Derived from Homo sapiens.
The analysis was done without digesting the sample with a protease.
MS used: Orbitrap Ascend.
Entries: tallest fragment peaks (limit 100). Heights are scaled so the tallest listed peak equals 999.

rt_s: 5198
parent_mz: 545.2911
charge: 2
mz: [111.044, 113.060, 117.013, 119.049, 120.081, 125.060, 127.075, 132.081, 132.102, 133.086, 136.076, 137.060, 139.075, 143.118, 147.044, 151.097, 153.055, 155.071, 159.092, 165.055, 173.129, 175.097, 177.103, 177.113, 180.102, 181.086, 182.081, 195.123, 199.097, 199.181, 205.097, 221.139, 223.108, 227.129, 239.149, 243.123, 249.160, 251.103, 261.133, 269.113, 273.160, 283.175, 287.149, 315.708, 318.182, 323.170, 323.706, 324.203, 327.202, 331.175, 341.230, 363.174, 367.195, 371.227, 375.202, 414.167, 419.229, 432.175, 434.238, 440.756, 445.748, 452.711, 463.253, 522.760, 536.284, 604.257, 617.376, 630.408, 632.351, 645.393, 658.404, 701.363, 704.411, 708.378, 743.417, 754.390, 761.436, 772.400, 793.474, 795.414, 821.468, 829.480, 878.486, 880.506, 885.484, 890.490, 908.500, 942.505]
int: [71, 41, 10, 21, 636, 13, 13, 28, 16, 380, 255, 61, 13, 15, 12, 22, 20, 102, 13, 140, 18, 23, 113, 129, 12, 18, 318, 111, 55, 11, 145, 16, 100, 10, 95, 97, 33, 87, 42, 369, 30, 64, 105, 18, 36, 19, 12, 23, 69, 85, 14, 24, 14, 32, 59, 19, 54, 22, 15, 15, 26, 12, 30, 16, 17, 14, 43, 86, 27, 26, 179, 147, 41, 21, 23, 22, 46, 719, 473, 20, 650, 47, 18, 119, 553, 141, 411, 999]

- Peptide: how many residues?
  Its length is 9 residues.

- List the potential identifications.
  FGLARIYSY
Chance of being right: 99%

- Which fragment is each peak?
  182.081: y1 +Y
269.113: y2 +S
432.175: y3 +Y
701.363: y5 +RI
772.400: y6 +A
885.484: y7 +L
942.505: y8 +G
205.097: b2 +FG
318.182: b3 +L
658.404: b6 +ARI
821.468: b7 +Y
908.500: b8 +S
251.103: y2-H2O
414.167: y3-H2O
754.390: y6-H2O
434.238: y7-H2O 2+
890.490: b8-H2O
445.748: b8-H2O 2+
177.103: a2
630.408: a6
793.474: a7
880.506: a8
536.284: parent-H2O 2+
341.230: internal LAR
120.081: imm(F)
136.076: imm(Y)

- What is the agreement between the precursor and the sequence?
  The computed m/z is 545.2900; the error is therefore +2.0 ppm.